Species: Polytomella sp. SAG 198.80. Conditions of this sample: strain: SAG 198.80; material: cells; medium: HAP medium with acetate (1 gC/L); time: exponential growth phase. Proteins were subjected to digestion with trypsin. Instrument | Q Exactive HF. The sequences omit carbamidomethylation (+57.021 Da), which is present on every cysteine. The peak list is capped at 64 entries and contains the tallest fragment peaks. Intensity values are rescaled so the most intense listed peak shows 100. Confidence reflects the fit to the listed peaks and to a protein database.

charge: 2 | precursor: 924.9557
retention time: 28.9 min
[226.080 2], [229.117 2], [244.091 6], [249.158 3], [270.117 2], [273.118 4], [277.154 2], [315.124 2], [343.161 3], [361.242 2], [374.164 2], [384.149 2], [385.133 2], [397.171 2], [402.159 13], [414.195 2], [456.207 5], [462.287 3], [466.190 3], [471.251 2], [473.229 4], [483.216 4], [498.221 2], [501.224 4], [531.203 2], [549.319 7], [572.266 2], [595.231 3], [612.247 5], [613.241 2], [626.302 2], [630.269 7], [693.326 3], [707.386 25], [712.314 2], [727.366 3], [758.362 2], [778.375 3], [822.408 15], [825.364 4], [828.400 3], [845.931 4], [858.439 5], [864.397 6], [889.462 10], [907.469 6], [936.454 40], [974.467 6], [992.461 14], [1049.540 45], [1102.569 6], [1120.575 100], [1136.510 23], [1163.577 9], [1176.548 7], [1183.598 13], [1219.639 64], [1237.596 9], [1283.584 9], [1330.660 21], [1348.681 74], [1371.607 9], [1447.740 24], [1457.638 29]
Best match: SANEVEVALNDGTSTTLK
P(correct): 99%
Chemical formula: C76H129N21O32; Matched intensity: 70%; From protein: Dihydrolipoyl dehydrogenase (PPAR00522_LOCUS5763, A0A6U0UY25); Protein positions: 155-172; Precursor neutral mass: 1847.897 Da
Ion assignments:
361.242	y(3)
462.287	y(4)
549.319	y(5)
707.386	y(7)
822.408	y(8)
936.454	y(9)
1049.540	y(10)
1120.575	y(11)
1219.639	y(12)
1348.681	y(13)
1447.740	y(14)
845.931	y(16)++
273.118	b(3)
402.159	b(4)
501.224	b(5)
630.269	b(6)
1102.569	y(11)-H2O
1330.660	y(13)-H2O
384.149	b(4)-H2O
385.133	b(4)-NH3
483.216	b(5)-H2O
613.241	b(6)-NH3
712.314	b(7)-NH3
374.164	a(4)
473.229	a(5)
226.080	int NE-H2O
229.117	int EV
244.091	int NE
414.195	int ANEV